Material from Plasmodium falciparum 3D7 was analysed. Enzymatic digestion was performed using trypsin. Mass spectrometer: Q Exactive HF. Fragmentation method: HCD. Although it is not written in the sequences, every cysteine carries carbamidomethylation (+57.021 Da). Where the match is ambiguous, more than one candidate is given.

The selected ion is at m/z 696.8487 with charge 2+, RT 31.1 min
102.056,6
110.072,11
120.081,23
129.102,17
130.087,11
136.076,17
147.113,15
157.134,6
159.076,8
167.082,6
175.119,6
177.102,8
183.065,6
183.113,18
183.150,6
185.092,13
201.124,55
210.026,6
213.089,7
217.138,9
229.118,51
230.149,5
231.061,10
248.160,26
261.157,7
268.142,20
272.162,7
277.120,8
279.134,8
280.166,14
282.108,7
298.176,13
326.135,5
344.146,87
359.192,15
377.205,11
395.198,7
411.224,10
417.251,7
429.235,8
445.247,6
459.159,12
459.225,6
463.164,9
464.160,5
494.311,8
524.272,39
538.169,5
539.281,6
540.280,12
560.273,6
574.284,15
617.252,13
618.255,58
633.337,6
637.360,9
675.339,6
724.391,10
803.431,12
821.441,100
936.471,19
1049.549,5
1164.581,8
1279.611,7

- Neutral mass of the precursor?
  Mass (neutral) 1391.683 Da, computed as (m/z − 1.00728) × 2.

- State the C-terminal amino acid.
  K (lysine).

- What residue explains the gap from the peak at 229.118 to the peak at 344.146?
  The interval measures 115.028 and matches aspartate (D), residue mass 115.027.

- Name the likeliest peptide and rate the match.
  * IDDLDPSIFETK (confidence 99%)

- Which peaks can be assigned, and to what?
  147.11 y1 +K; 248.16 y2 +T; 377.21 y3 +E; 524.27 y4 +F; 637.36 y5 +I; 724.39 y6 +S; 821.44 y7 +P; 411.22 y7^2; 936.47 y8 +D; 1049.55 y9 +L; 1164.58 y10 +D; 1279.61 y11 +D; 229.12 b2 +ID; 344.15 b3 +D; 129.10 y1-18; 130.09 y1-17; 230.15 y2-18; 359.19 y3-18; 803.43 y7-18; 574.28 y10-17^2; 326.14 b3-18; 201.12 a2; 167.08 internal-PS-18; 185.09 internal-PS; 213.09 internal-DP; 231.06 internal-DD; 277.12 internal-FE; 280.17 internal-PSI-18; 298.18 internal-PSI; 445.25 internal-PSIF; 675.34 internal-PSIFET; 102.06 imm(E); 120.08 imm(F)